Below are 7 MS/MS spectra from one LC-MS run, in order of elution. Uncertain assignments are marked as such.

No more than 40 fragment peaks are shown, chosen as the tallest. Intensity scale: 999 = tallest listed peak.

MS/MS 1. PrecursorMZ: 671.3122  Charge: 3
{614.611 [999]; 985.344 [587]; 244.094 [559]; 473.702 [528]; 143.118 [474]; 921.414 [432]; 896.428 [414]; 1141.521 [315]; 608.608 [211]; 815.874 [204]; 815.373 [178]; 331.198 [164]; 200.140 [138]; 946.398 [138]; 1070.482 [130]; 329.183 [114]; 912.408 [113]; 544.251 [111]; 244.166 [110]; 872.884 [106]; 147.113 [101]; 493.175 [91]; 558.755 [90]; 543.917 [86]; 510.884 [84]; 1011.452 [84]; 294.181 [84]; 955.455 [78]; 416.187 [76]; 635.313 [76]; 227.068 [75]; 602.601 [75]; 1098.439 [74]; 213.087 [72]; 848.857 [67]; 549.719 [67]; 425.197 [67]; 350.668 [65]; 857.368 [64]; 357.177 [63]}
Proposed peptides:
* GIPDGHRHMN(deam)GYGSHTFK (prob. 0.90)
Peak labels: y1 (147.113) | y2 (294.181) | y8 (896.428) | y9 (1011.452) | y14^2 (815.373) | y15^2 (872.884) | y16^2 (921.414) | y16^3 (614.611) | b10^2 (558.755) | y16-18^2 (912.408) | a2 (143.118) | y14^2+i (815.874)

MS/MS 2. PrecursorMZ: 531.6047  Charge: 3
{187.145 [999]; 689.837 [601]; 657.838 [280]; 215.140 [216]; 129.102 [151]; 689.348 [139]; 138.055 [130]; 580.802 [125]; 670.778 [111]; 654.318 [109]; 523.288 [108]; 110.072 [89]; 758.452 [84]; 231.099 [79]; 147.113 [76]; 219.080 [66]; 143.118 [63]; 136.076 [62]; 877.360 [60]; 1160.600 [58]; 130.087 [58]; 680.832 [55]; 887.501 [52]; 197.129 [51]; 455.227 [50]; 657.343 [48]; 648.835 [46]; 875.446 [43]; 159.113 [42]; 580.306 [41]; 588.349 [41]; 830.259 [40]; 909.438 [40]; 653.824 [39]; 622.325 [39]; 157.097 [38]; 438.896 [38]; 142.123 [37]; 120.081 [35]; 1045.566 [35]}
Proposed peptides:
* TIAM(ox)DGTEGLVRGQ(deam)K (prob. 0.95)
Peak labels: y1 (147.113) | y5 (588.349) | y7 (758.452) | y8 (887.501) | y10 (1045.566) | y10^2 (523.288) | y11 (1160.600) | y11^2 (580.802) | y12^2 (654.318) | y13^2 (689.837) | b2 (215.140) | y1-18 (129.102) | y1-17 (130.087) | y13-64^2 (657.838) | y13-18^2 (680.832) | b2-18 (197.129) | a2 (187.145) | int AM(ox) (219.080) | int TE (231.099)

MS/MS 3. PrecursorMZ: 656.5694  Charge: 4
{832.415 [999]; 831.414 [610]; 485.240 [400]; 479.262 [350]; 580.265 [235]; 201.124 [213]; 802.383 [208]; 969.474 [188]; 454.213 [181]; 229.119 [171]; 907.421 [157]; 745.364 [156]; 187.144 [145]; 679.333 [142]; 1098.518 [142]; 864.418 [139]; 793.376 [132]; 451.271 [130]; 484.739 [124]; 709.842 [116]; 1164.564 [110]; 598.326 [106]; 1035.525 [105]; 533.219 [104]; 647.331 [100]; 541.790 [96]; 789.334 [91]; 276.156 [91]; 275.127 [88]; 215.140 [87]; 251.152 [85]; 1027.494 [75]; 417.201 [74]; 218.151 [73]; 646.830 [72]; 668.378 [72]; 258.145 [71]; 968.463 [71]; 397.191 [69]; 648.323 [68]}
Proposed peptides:
* HHAAYVNNLNATEEK(succ)YHEALAK (prob. 0.75)
Peak labels: y2 (218.151) | y6 (668.378) | y11^2 (709.842) | y12^2 (745.364) | y13^2 (802.383) | b2 (275.127) | b4 (417.201) | b5 (580.265) | b6 (679.333) | b7 (793.376) | b7^2 (397.191) | b8 (907.421) | b8^2 (454.213) | y2-17 (201.124)

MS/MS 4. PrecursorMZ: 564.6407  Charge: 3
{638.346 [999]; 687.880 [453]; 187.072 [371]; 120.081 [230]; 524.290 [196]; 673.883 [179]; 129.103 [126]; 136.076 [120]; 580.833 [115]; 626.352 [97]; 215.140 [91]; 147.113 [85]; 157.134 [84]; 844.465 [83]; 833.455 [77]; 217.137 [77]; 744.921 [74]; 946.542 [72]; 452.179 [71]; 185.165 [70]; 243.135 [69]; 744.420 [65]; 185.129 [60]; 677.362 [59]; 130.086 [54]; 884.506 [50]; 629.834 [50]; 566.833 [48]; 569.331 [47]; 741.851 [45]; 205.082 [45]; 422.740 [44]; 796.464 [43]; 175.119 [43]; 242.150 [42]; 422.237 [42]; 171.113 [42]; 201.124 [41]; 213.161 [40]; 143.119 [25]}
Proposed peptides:
* IQVRLGEHNIDVLEG (prob. 0.95)
Peak labels: y2 (205.082) | b2 (242.150) | b7 (796.464) | b9^2 (524.290) | b10^2 (580.833) | b11^2 (638.346) | b12^2 (687.880) | b13^2 (744.420) | y2-18 (187.072) | b11-17^2 (629.834) | int LG-28 (143.119) | int LG (171.113) | int VL-28 (185.165) | int VL (213.161) | int LE-28 (215.140) | int LE (243.135) | b13^2+i (744.921)

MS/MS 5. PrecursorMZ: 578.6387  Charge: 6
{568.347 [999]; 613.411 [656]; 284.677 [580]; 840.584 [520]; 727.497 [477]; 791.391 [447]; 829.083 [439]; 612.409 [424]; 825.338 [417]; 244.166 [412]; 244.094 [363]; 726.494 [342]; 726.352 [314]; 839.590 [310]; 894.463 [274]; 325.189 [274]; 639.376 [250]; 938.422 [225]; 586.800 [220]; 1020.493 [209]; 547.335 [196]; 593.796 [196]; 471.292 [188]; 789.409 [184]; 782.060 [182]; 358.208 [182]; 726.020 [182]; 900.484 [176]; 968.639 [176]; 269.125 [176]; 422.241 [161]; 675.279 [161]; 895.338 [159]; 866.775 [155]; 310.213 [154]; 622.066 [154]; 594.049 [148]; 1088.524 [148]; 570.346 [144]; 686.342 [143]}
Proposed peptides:
* IWHHTFYNELRVAPEEH(ox)PVLLTEAPLNPK (prob. 0.10)
* IWHHTFYNELRVAP(ox)EEHPVLLTEAPLNPK (prob. 0.10)
* IW(ox)HHTFYNELRVAPEEHPVLLTEAPLNPK (prob. 0.05)
The peaks do not settle the modification site.
Peak labels, assuming the first: y2 (244.166) | y3 (358.208) | y4 (471.292) | y5 (568.347) | y5^2 (284.677) | y6 (639.376) | y16^2 (900.484) | b17^2 (1088.524) | b17^3 (726.020) | b19^3 (791.391) | b20^3 (829.083) | b21^3 (866.775) | int PVL (310.213) | int PLN (325.189) | int PLNP (422.241) | b17^3+i (726.352)

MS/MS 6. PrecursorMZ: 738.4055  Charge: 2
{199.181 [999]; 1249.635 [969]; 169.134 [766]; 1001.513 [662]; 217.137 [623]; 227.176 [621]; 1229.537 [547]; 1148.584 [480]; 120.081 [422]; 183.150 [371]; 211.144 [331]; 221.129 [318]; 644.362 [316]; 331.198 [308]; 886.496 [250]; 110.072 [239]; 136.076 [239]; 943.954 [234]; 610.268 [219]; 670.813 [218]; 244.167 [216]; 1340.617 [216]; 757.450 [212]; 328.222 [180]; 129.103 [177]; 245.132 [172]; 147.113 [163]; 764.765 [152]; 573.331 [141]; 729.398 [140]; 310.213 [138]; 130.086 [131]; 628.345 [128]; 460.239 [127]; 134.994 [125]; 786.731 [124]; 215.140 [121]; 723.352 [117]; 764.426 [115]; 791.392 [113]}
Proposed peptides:
* ILTFDQ(deam)LALESPK (prob. 0.99)
Peak labels: y1 (147.113) | y2 (244.167) | y3 (331.198) | y4 (460.239) | y5 (573.331) | y6 (644.362) | y7 (757.450) | y8 (886.496) | y9 (1001.513) | y10 (1148.584) | y11 (1249.635) | b2 (227.176) | b3 (328.222) | y1-18 (129.103) | y1-17 (130.086) | b3-18 (310.213) | a2 (199.181) | prec-18^2 (729.398) | int LT (215.140) | immonium F (120.081)

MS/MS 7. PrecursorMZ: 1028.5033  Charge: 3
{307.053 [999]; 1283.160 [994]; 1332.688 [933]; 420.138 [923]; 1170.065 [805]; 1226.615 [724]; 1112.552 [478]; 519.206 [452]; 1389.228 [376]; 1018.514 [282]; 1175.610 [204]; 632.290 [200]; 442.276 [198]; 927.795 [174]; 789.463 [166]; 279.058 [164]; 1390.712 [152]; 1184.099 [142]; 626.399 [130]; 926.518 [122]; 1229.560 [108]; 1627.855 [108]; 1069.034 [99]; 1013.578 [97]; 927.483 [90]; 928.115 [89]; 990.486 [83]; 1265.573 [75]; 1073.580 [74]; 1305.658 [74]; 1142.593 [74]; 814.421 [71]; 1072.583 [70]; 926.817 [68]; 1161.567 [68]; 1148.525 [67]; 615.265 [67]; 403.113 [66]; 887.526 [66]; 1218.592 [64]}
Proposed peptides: no confident match

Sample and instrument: The material is from Mus musculus. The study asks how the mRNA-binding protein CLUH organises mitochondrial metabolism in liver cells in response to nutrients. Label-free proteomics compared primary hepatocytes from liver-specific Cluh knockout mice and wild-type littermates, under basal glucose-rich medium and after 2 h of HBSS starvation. Sample details: material: primary hepatocytes; genotype: liver-specific Cluh knockout. The enzyme used for digestion was trypsin. Acquisition: HCD on Q Exactive.